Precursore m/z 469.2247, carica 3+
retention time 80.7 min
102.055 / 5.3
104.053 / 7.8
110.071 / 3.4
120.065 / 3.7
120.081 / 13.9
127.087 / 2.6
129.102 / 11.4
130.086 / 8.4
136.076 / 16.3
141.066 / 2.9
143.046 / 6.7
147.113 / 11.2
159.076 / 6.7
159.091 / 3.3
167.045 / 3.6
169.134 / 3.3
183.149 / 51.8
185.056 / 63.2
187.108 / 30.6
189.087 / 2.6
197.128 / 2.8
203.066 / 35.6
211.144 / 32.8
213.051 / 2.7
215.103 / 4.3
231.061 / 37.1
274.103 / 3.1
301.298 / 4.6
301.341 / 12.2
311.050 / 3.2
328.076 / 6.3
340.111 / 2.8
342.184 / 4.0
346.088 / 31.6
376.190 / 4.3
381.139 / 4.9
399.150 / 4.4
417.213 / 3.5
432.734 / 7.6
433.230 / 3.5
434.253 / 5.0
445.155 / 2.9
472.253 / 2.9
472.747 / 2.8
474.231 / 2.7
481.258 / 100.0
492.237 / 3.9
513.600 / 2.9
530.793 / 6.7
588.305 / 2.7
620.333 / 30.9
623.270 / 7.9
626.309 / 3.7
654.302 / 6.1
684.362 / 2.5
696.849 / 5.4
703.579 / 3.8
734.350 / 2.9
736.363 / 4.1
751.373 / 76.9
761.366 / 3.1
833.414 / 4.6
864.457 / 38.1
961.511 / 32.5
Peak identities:
147.11,y1 +K
434.25,y3 +RM
620.33,y4 +W
751.37,y5 +M
376.19,y5^2
864.46,y6 +L
432.73,y6^2
961.51,y7 +P
481.26,y7^2
530.79,y8^2 +V
588.31,y9^2 +D
231.06,b2 +DD
346.09,b3 +D
445.16,b4 +V
129.10,y1-18
130.09,y1-17
734.35,y5-17
472.75,y7-17^2
213.05,b2-18
328.08,b3-18
203.07,a2
169.13,internal-VP-28
183.15,internal-PL-28
187.11,internal-DV-28
197.13,internal-VP
211.14,internal-PL
215.10,internal-DV
342.18,internal-PLM
684.36,internal-PLMWR
104.05,imm(M)
159.09,imm(W)
Suggested sequence: DDDVPLMWRMK
Estimated confidence: confident
Monoisotopic mass: 1404.6530 Da; Precursor mass error: -0.5 ppm; Explained intensity: 73%; Backbone bonds with an ion: 8 of 10; Taxon: Mus musculus

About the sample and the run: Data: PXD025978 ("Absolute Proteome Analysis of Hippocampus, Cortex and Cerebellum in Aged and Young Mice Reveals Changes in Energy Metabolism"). The sample was sourced from Mus musculus. Enzyme: trypsin. Acquisition details: instrument Q Exactive HF, fragmentation HCD.